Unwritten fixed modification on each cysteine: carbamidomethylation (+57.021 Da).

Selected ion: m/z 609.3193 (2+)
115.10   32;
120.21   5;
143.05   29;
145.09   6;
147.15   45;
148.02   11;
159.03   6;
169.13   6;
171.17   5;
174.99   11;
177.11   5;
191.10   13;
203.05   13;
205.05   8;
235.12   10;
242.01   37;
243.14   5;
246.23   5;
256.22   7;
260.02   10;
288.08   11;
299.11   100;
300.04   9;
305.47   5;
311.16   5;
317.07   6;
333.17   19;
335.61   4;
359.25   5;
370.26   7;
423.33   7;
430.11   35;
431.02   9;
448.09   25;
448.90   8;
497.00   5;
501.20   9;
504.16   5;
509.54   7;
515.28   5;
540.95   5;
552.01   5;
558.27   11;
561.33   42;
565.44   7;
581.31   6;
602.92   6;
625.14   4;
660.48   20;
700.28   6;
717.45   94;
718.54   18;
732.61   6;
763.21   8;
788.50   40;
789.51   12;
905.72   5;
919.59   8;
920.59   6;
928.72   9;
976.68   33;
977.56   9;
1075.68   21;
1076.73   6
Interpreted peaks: 174.99 = y1 +R, 246.23 = y2 +A, 333.17 = y3 +S, 448.09 = y4 +D, 561.33 = y5 +L, 660.48 = y6 +V, 717.45 = y7 +G, 359.25 = y7++, 788.50 = y8 +A, 919.59 = y9 +M, 976.68 = y10 +G, 1075.68 = y11 +V, 143.05 = b1 +[Carbamyl]-V, 242.01 = b2 +V, 299.11 = b3 +G, 430.11 = b4 +M, 501.20 = b5 +A, 558.27 = b6 +G, 700.28 = y7-NH3, 115.10 = a1, 431.02 = b4 isotope, 448.90 = y4 isotope, 718.54 = y7 isotope, 789.51 = y8 isotope, 920.59 = y9 isotope, 977.56 = y10 isotope, 1076.73 = y11 isotope
Putative peptide: [Carbamyl]-VVGMAGVLDSAR (0.90)
PTMs: carbamylation on the N-terminus | Elemental formula: C50H88N16O17S | Monoisotopic mass: 1216.6234 Da | Mass error: +0.5 ppm | Share of listed intensity explained: 69% | Cleavages seen: 11 of 11 | Protein match: Malate dehydrogenase (mdh, A9W386) | Location: 141-152 | Species: Methylorubrum extorquens | Measured neutral mass: 1216.624 Da

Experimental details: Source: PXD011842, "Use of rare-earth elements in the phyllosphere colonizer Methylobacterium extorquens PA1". Material from Methylorubrum extorquens PA1 was analysed. Sample conditions: strain: PA1; material: bacterial cells; setting: in planta (Arabidopsis thaliana phyllosphere). Proteins were digested with trypsin. For these measurements the instrument was Orbitrap Fusion and fragmentation was done by HCD. The fragment scans are low resolution (about ±0.5 m/z).